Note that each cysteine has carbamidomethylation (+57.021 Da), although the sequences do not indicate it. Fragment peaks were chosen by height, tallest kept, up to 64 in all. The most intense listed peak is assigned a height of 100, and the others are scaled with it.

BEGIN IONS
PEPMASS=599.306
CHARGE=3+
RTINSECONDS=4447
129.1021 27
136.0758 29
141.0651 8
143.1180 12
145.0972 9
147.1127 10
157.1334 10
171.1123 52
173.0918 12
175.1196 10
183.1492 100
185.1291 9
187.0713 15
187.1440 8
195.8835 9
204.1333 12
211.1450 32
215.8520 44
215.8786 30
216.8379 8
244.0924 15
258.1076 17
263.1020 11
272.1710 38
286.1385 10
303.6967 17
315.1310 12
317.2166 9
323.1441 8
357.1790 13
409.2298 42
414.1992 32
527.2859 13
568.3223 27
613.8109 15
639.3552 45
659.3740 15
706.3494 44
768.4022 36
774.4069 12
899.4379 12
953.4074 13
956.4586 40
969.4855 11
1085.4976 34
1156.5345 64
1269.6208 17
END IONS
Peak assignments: 129.1021 [y1-H2O], 143.1180 [a2], 147.1127 [y1], 171.1123 [b2], 204.1333 [y2], 244.0924 [int. GAD], 258.1076 [int. ADA], 286.1385 [int. DAV], 315.1310 [int. GADA], 317.2166 [y3], 323.1441 [int. AGGH], 357.1790 [b4], 527.2859 [b6], 568.3223 [y6], 639.3552 [y7], 768.4022 [y8], 899.4379 [y9], 956.4586 [y10], 1085.4976 [y11], 1156.5345 [y12], 1269.6208 [y13]
Top candidate: LGADAVIAEGMEAGGHIGK [very high, 99%]
Formula: C76H126N22O26S
Calculated monoisotopic mass: 1794.8934 Da
Matched intensity: 46%
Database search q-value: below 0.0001
Species: Streptococcus mutans
Observed mass: 1794.896 Da
Residues the ladder does not order: L1-G2, A3-D4, A5-V6, G14-H16

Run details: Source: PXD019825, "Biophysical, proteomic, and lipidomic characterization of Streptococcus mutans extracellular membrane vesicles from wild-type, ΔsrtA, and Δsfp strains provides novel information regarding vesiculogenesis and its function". Organism of origin: Streptococcus mutans serotype C. Sample conditions: material: cytoplasmic membrane; medium: Terleckyj defined medium; genotype: sfp deletion. The peptides come from proteins digested with trypsin. The experiment used Q Exactive HF as its mass spectrometer.